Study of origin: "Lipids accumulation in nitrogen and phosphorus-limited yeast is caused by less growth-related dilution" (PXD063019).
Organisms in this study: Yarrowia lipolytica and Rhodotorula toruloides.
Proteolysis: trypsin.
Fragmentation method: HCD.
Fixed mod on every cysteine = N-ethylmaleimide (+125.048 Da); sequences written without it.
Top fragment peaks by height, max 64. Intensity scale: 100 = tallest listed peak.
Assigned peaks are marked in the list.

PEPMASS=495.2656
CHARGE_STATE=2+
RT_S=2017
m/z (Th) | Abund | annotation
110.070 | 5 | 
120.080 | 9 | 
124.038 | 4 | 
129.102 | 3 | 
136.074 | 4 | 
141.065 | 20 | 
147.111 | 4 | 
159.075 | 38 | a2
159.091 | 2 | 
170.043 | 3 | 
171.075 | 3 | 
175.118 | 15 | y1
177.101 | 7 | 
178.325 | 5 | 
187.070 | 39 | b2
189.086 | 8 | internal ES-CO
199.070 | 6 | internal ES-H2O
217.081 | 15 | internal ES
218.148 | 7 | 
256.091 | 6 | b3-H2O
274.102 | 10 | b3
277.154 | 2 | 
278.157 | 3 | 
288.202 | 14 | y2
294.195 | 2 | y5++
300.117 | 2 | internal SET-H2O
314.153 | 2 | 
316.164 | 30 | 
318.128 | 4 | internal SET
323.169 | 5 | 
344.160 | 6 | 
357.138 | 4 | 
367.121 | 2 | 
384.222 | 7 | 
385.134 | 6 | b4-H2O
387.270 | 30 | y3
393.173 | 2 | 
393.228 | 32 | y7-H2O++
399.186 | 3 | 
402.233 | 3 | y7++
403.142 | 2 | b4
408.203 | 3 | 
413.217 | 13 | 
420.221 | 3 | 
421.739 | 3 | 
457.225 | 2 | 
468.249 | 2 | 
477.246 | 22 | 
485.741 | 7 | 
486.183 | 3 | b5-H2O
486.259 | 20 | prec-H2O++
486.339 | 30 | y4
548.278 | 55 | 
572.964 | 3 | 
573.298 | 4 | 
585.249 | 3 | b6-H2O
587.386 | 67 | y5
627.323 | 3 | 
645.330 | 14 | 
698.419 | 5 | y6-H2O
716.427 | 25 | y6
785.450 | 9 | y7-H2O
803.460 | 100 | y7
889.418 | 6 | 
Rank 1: GESETVVLR 99%
Mods: none
Molecular formula: C41H72N12O16
Precursor mass error: -2.3 ppm
Bond coverage: 7 of 8
Measured neutral mass: 988.517 Da